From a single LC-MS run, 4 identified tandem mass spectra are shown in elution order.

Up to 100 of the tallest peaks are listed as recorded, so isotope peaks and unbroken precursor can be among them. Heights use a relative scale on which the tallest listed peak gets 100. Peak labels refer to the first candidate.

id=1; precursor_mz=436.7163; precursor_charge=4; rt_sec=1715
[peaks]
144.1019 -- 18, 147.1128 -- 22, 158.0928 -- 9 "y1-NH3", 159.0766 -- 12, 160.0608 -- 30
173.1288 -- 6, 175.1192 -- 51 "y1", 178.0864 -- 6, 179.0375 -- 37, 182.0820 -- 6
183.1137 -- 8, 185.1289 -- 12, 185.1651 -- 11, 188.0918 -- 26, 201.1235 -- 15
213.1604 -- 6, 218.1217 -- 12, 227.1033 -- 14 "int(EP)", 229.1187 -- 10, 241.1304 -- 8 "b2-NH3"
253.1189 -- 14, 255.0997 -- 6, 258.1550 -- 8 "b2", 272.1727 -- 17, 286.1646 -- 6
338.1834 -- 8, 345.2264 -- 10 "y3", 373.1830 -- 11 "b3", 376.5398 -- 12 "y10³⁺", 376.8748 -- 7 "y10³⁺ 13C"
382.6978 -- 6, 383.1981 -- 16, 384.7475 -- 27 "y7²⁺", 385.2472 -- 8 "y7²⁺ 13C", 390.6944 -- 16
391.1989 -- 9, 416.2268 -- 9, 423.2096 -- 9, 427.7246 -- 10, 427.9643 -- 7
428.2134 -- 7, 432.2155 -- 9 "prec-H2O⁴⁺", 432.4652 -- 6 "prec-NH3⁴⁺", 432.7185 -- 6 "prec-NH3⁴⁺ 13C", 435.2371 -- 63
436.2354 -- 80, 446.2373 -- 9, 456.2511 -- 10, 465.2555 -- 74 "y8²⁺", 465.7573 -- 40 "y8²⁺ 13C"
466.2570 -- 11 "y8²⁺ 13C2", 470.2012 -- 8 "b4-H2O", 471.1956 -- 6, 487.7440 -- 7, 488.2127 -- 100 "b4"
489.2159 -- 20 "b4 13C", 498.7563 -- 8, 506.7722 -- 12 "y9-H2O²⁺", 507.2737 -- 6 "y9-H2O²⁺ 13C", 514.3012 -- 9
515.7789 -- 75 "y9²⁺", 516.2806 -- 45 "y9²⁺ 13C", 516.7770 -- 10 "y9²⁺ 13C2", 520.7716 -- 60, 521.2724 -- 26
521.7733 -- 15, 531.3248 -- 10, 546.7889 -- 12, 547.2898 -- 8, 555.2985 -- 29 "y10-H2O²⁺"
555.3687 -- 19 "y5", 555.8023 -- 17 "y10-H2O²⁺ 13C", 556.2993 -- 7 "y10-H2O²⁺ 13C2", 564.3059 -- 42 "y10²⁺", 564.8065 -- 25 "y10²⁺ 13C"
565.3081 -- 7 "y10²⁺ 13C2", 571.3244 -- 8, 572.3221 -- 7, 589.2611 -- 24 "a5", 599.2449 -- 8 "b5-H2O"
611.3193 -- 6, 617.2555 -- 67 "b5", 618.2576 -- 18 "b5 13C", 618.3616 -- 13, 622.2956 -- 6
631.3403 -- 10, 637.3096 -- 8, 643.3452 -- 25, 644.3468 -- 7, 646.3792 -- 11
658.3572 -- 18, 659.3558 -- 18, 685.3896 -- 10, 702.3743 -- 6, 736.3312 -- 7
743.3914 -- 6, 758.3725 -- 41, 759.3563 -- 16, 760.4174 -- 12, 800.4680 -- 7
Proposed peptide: TRDDEPTC[+58.0055]GRPLGIR
Match confidence: 90%

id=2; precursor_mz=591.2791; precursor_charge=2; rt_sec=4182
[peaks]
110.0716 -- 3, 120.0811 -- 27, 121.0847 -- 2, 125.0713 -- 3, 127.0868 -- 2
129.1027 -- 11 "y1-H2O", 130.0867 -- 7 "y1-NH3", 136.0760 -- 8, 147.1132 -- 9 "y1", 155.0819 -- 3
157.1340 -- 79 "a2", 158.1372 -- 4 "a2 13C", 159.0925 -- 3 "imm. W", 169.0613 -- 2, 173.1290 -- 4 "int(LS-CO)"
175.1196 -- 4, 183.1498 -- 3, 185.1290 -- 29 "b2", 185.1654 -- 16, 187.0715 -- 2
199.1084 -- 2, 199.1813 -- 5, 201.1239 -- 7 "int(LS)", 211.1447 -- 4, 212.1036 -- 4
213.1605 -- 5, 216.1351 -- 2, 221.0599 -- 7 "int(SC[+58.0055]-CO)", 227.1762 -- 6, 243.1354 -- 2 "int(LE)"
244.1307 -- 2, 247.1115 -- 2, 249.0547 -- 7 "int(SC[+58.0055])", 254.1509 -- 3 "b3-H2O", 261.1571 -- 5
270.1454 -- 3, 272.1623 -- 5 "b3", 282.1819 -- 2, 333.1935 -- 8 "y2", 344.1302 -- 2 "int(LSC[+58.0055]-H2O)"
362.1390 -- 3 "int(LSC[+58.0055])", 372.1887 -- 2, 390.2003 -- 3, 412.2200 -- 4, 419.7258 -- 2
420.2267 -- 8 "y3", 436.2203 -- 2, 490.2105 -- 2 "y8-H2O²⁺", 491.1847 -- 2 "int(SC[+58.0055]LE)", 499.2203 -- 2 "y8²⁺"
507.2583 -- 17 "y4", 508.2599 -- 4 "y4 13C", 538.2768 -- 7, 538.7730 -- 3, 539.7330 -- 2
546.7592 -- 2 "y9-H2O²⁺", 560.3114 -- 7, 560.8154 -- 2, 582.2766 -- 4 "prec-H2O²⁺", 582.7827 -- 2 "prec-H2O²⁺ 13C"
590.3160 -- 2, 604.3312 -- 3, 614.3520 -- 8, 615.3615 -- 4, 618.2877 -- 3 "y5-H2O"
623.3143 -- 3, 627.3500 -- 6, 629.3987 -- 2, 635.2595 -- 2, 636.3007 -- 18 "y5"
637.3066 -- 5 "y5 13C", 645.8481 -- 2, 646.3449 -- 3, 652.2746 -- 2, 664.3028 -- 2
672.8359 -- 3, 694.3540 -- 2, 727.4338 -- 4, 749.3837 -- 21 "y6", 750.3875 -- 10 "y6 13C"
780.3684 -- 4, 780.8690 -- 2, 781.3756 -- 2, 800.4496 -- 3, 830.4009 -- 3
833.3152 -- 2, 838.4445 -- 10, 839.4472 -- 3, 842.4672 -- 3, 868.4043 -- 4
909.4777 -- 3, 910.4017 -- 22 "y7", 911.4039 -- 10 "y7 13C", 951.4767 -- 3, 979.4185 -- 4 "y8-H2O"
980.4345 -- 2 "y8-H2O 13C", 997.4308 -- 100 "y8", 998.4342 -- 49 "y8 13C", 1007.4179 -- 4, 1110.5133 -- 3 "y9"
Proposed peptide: ALSC[+58.0055]LESSWK
Match confidence: 90%

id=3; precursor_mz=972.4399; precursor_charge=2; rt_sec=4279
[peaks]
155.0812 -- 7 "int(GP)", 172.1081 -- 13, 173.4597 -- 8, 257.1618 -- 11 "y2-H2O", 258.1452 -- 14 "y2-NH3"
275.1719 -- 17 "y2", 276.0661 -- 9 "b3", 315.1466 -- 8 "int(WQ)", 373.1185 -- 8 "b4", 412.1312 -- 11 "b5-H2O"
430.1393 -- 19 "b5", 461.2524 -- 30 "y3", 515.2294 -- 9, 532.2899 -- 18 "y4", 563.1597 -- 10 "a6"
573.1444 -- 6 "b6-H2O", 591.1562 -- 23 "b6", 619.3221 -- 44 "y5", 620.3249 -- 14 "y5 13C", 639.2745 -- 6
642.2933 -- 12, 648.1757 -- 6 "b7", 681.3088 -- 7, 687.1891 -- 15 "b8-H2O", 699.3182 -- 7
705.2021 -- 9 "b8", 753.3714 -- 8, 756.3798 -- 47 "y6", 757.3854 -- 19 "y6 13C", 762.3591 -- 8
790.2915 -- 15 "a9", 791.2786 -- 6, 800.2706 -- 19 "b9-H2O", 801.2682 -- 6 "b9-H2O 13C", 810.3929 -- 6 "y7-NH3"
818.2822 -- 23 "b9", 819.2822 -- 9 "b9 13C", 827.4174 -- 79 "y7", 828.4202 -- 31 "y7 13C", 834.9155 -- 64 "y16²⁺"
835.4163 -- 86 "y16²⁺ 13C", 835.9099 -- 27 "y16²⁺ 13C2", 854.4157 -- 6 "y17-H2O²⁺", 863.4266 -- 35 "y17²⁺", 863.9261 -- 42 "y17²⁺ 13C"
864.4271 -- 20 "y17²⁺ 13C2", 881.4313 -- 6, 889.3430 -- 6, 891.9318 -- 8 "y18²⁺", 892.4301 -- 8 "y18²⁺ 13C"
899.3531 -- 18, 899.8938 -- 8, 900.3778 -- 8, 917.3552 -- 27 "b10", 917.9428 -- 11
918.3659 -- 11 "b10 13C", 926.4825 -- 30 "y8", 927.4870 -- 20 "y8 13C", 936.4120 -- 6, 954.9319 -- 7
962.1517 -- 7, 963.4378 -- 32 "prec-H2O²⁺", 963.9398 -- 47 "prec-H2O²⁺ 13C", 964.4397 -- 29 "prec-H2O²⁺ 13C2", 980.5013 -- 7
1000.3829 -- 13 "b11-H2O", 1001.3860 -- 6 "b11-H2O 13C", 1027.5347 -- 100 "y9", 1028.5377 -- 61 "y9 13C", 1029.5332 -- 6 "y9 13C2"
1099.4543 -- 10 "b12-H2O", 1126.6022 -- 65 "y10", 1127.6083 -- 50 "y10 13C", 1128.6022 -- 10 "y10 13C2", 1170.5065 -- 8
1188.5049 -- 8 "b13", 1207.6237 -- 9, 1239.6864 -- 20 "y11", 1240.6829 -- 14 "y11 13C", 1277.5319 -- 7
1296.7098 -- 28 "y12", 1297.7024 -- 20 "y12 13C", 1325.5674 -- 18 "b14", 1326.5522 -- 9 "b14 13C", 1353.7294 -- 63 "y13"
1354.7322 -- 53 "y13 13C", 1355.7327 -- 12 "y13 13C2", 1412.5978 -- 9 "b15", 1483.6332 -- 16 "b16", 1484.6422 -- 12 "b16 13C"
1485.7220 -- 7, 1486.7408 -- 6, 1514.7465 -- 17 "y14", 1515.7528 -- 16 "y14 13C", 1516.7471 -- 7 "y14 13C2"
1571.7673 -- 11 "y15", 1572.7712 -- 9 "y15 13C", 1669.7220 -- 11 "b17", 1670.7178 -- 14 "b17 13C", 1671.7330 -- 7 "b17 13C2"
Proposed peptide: C[+58.0055]GGPGC[+58.0055]GGLVTVAHSAWQK
Match confidence: 90%

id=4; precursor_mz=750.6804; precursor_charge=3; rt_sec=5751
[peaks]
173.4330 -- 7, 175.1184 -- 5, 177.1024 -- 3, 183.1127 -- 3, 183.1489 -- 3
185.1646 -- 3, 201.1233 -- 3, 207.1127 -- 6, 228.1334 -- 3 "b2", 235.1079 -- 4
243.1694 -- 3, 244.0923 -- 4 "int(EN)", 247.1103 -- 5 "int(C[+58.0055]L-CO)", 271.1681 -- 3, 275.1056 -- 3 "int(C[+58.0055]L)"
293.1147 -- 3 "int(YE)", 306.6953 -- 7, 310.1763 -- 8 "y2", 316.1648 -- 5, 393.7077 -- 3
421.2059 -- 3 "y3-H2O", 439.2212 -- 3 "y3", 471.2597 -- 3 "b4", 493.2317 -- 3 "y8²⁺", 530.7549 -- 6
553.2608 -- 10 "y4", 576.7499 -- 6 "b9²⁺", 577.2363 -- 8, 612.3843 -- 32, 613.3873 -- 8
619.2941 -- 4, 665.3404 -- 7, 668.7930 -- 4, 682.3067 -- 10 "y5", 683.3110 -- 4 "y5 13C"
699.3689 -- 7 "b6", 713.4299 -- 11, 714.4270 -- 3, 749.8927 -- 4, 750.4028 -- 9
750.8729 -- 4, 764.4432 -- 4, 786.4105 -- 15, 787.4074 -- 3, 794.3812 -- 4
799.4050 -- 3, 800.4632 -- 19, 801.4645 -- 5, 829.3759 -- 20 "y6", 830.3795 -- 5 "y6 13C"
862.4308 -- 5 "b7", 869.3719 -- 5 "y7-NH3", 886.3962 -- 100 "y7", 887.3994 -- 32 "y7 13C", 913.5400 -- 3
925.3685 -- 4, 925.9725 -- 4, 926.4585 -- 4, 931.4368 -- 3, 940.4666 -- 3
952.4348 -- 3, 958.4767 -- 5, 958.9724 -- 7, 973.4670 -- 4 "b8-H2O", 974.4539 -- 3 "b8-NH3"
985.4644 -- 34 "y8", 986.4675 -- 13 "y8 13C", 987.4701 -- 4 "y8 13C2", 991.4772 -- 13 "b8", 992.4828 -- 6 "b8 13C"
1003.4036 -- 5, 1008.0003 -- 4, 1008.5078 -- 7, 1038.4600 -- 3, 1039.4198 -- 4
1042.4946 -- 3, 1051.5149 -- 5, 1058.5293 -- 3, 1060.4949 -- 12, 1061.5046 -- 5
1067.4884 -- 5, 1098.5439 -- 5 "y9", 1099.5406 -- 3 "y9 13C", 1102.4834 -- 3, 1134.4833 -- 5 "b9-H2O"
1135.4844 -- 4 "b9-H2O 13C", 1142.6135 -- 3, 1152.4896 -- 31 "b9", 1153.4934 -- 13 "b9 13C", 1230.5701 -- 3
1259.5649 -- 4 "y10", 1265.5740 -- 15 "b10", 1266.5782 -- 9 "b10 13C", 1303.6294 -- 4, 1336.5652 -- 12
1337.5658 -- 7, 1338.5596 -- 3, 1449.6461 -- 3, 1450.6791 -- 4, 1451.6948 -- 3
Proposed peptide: LNDKLDYEC[+58.0055]LVGFENEYK
Match confidence: 90%

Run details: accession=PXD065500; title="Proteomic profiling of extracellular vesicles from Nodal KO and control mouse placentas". Taxonomy: Mus musculus. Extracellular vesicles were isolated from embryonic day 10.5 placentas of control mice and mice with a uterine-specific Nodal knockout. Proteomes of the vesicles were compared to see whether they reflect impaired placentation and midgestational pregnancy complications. Sample conditions: material: placental extracellular vesicles; time: embryonic day 10.5; extract: size exclusion chromatography EVs, gel band. The proteins underwent trypsin digestion. Mass spectrometer: Orbitrap Fusion.